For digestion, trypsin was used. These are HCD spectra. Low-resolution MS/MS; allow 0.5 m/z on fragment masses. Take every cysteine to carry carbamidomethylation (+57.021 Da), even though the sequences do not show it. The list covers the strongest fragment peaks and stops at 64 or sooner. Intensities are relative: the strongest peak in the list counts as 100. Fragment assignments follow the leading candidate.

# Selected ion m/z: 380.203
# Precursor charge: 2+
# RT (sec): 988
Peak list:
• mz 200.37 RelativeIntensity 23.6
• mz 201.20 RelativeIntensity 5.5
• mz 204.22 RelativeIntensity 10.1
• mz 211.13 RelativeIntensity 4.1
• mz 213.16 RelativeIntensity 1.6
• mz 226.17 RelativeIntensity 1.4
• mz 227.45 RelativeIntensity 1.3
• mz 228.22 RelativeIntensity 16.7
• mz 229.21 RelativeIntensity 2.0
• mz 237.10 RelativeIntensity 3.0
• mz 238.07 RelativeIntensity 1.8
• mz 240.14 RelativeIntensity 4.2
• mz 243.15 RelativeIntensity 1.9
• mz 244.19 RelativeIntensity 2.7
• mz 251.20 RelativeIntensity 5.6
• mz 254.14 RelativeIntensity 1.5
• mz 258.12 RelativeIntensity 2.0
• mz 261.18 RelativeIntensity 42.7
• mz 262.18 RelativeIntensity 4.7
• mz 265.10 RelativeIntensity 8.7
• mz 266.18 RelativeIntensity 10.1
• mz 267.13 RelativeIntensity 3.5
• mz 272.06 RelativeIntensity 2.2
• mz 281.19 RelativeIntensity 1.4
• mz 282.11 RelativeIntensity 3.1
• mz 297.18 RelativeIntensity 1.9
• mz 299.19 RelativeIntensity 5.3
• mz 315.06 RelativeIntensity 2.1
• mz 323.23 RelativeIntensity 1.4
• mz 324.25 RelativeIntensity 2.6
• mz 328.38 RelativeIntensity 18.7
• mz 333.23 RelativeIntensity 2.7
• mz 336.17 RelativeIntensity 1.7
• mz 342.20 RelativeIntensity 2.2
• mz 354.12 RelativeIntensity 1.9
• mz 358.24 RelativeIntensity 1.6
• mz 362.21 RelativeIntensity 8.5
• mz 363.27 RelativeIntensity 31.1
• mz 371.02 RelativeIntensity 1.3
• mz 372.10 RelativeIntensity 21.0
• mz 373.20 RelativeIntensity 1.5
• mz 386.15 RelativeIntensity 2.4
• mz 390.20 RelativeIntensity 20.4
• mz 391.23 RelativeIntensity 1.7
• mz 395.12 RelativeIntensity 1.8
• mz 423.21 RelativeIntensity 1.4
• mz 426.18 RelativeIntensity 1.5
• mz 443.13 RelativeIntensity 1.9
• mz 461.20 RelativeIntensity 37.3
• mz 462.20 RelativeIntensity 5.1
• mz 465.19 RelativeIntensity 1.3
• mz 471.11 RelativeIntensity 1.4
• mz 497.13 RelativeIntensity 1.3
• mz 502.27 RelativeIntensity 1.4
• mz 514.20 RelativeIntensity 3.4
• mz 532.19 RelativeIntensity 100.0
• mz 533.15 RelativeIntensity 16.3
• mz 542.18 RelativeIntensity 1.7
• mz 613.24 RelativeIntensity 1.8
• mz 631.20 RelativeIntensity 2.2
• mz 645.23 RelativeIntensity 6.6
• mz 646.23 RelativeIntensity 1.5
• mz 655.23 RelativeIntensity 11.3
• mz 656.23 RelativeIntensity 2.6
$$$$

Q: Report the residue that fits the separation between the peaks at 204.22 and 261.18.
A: Spacing 56.96 -> glycine (G), residue mass 57.02.

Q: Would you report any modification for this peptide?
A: No reportable modification.

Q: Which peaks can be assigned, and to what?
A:
y(2) 204.22
y(3) 261.18
y(4) 390.20
y(5) 461.20
y(6) 532.19
y(7) 645.23
b(2) 228.22
b(3) 299.19
y(3)-NH3 244.19
y(6)-H2O 514.20
b(2)-NH3 211.13
b(3)-NH3 282.11
a(2) 200.37
a(4) 342.20
y(4) isotope 391.23
y(5) isotope 462.20
y(6) isotope 533.15
y(7) isotope 646.23

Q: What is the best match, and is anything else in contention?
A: NLAAEGGK
Posterior probability: 0.99

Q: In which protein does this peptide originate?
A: Small ribosomal subunit protein uS2 (rpsB, P21464), residues 59 to 66.

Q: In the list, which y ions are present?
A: y2, y3, y4, y5, y6 and y7.

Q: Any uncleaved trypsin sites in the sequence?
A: None were missed.

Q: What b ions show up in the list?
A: b2 and b3.